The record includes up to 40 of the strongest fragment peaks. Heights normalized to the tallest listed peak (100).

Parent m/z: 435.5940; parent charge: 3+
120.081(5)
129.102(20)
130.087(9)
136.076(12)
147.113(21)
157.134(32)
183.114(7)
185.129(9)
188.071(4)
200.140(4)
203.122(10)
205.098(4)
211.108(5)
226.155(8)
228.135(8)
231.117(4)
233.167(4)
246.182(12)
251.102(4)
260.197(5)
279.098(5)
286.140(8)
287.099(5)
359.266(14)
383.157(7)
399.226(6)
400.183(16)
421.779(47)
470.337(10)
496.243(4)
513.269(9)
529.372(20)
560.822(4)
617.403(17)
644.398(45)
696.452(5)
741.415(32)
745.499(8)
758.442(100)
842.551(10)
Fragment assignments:
147.11 y1
260.20 y2
470.34 y4
617.40 y5
745.50 y6
842.55 y7
421.78 y7++
560.82 y9++
185.13 b2
129.10 y1-H2O
130.09 y1-NH3
157.13 a2
120.08 imm(F)
136.08 imm(Y)
Candidate sequences:
  ALYDPKFPLIK (prob. 99%)
Modified residues: none; Chemical formula: C65H101N13O15; Calculated mass: 1303.7540 Da; Intensity explained: 37%; Bond coverage: 7 of 10; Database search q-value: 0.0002; Observed mass: 1303.760 Da; Residues whose order the peaks leave open: A1-L2, Y3-D4, P8-L9

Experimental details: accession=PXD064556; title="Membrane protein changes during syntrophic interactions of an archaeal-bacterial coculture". The study covers Nitratidesulfovibrio vulgaris str. Hildenborough and Methanococcus maripaludis S2. Sample details: treatment: monoculture; material: whole cells; medium: CCMA medium, anaerobic, 37 °C; time: stationary phase. The proteins underwent trypsin digestion. Tandem mass spectra were obtained on Orbitrap Exploris 480 by means of HCD fragmentation.